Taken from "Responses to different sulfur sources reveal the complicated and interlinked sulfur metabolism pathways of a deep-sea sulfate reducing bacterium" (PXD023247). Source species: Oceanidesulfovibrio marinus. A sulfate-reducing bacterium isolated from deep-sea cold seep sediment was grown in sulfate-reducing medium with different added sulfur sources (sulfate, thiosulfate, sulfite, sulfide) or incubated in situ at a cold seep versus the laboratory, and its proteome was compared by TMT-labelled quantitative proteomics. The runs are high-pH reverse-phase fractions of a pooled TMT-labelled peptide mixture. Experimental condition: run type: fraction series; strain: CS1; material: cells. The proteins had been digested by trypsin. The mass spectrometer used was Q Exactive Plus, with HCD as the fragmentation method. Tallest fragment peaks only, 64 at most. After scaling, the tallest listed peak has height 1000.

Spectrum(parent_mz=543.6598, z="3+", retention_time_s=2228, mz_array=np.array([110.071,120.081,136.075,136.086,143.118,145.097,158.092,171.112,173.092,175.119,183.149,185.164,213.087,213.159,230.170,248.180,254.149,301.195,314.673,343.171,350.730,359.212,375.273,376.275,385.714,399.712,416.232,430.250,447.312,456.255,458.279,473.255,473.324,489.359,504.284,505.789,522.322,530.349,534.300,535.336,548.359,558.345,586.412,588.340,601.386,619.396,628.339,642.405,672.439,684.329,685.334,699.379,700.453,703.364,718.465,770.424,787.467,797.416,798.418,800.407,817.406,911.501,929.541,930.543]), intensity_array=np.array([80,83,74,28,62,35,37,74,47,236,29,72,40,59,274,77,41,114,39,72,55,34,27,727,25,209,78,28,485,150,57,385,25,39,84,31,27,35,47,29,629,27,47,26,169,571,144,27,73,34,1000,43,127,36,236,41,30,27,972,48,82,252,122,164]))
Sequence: [TMT6plex]-GADPDIIVATAK[TMT6plex] (confident)
Calculated monoisotopic mass: 1627.9551 Da
Precursor error: +1.5 ppm
Bond coverage: 8 of 11
Residues whose order the peaks leave open: G1-D3, P4-D5
Ion assignments:
- 143.118: internal VA-CO
- 145.097: internal AT-CO
- 171.112: internal VA
- 173.092: internal AT
- 185.164: internal IV-CO
- 213.087: internal DP
- 213.159: internal IV
- 230.170: tag ion
- 301.195: y4-H2O^2+
- 350.730: y5-H2O^2+
- 376.275: y1
- 447.312: y2
- 473.255: b3
- 530.349: y3-H2O
- 548.359: y3
- 601.386: y4-H2O
- 619.396: y4
- 685.334: b5
- 700.453: y5-H2O
- 718.465: y5
- 770.424: a6
- 798.418: b6
- 911.501: b7